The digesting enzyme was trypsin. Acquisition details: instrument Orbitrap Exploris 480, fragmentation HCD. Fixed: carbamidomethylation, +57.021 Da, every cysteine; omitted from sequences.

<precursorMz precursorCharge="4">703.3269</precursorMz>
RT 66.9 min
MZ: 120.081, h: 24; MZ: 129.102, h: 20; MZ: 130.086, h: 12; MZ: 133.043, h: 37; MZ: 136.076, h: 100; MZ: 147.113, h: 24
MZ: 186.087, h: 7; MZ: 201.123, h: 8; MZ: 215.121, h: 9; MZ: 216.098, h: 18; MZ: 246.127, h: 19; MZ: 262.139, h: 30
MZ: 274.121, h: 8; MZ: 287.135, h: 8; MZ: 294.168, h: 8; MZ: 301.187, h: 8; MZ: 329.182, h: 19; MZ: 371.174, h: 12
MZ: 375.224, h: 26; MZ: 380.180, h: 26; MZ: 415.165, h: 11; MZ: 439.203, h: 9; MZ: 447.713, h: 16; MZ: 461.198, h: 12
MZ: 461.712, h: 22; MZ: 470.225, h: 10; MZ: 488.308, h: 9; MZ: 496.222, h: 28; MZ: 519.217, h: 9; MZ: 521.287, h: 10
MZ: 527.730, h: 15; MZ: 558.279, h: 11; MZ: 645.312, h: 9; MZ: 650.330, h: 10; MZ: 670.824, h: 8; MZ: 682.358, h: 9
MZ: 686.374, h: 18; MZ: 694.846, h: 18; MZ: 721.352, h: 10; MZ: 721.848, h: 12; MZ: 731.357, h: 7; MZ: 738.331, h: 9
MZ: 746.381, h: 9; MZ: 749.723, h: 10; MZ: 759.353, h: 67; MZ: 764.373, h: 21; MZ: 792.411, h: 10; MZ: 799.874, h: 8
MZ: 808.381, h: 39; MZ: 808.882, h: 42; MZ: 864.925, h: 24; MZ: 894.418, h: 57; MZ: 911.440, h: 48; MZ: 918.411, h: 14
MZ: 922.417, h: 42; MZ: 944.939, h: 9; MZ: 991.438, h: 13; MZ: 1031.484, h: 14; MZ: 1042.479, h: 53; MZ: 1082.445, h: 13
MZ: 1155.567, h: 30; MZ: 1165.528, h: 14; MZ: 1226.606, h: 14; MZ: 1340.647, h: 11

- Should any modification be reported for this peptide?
  None.

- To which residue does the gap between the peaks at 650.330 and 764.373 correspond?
  The separation is 114.043, consistent with asparagine (N) at residue mass 114.043.

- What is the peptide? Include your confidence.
  RHTYSNYCISSTNALMFNESMRK
Conf.: 0.99
Not ruled out: n/a

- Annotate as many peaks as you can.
  120.08  F immonium
129.10  y1-H2O
130.09  y1-NH3
133.04  C(cam) immonium
136.08  Y immonium
147.11  y1
186.09  internal NA
201.12  internal IS
216.10  internal TN
246.13  internal CI-CO
274.12  internal CI
287.14  internal TNA
294.17  b2
371.17  b6-H2O++
380.18  b6++
447.71  y7-NH3++
461.71  b7++
521.29  y4
558.28  b4
645.31  b5
650.33  y5
670.82  y11++
721.35  y12++
721.85  y12++ iso1
731.36  a6
759.35  b6
764.37  y6
799.87  y14-NH3++
808.38  y14++
808.88  y14++ iso1
864.93  y15++
894.42  y7-NH3
911.44  y7
922.42  b7
944.94  y16++
1042.48  y8
1082.45  b8
1155.57  y9
1226.61  y10
1340.65  y11

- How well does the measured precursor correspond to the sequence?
  Against the calculated m/z of 703.3256, the error is +1.8 ppm.

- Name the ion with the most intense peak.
  m/z 136.076 is identified as Y immonium, representing the immonium ion of tyrosine.

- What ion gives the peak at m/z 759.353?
  Peak at m/z 759.353, assigned b6: the first 6 residues (RHTYSN), charge 1+.